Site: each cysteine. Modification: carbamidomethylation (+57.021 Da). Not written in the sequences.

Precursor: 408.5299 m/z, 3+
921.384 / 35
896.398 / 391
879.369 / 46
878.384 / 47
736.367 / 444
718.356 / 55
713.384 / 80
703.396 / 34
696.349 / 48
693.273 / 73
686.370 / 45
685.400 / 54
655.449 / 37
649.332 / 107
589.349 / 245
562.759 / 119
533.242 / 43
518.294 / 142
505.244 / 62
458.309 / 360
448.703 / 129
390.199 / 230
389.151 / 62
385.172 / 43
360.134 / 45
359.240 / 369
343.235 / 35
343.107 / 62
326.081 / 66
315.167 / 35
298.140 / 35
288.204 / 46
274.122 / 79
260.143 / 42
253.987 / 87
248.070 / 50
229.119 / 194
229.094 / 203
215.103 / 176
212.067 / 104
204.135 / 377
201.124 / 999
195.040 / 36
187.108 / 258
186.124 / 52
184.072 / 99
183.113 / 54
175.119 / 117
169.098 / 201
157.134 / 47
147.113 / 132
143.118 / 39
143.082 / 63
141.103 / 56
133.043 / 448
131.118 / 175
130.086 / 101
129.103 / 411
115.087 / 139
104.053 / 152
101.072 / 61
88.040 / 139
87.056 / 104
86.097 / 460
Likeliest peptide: VDLCSMKGEGK
Conf.: confident
Molecular formula: C49H86N14O18S2
Calculated mass: 1222.5686 Da
Error: -0.6 ppm
Source protein: A-kinase anchor protein 7-like phosphoesterase domain-containing protein (LtaPh_3207000, A0A640KNW8)
Protein's organism: Leishmania tarentolae
Order taken from the database: G8-E9
Fragment annotation: imm(L/I) (86.097), imm(D) (88.040), imm(M) (104.053), y1-H2O (129.103), y1-NH3 (130.086), imm(C(cam)) (133.043), y1 (147.113), y2-H2O (186.124), a2 (187.108), y2 (204.135), b2 (215.103), y3-H2O (315.167), internal DLC (389.151), y4 (390.199), y8++ (448.703), y9++ (505.244), y5 (518.294), y10++ (562.759), y6 (649.332), y7-H2O (718.356), y7 (736.367), y8-H2O (878.384), y8-NH3 (879.369), y8 (896.398)
Probable co-eluting peptide: NNMVALR, 2+, precursor 409.22. Ions: y1 (175.119), b2 (229.094), y2 (288.204), y3 (359.240), b3 (360.134), y4 (458.309), y5 (589.349), y6 (703.396)

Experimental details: Species in the dataset: Leishmania tarentolae and Trypanosoma cruzi cruzi. Proteins were digested with trypsin. Instrument of acquisition: Q Exactive.